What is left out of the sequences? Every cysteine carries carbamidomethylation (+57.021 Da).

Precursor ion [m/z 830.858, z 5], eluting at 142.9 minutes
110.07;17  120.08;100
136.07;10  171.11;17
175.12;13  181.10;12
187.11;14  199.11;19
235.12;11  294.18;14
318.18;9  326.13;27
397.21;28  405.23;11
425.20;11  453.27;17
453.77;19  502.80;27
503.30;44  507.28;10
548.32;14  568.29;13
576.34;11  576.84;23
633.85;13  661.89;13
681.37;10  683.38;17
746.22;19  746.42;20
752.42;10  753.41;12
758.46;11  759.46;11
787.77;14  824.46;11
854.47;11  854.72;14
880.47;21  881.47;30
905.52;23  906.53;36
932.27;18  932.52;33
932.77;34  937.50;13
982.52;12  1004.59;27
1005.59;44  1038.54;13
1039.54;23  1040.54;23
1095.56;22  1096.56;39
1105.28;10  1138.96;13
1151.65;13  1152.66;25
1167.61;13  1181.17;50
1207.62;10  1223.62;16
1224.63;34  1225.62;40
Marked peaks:
507.28 y5+
1181.17 y22++
787.77 y22+++
1105.28 y32+++
1138.96 y33+++
326.13 b3+
425.20 b4+
397.21 a4+
110.07 immonium H
120.08 immonium F
Shortlist:
  [Gln->pyro-Glu]-QVDVPTLTGAFGILASHVPTLQVLRPGLVVVHTEDGTTTK | 60%
Measured neutral mass: 4149.254 Da

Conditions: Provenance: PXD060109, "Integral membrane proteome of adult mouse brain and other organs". Species of origin: Mus musculus. Sample conditions: genotype: wild type; material: heart; extract: integral membrane fraction (carbonate-extracted); time: adult. The sample was digested using trypsin.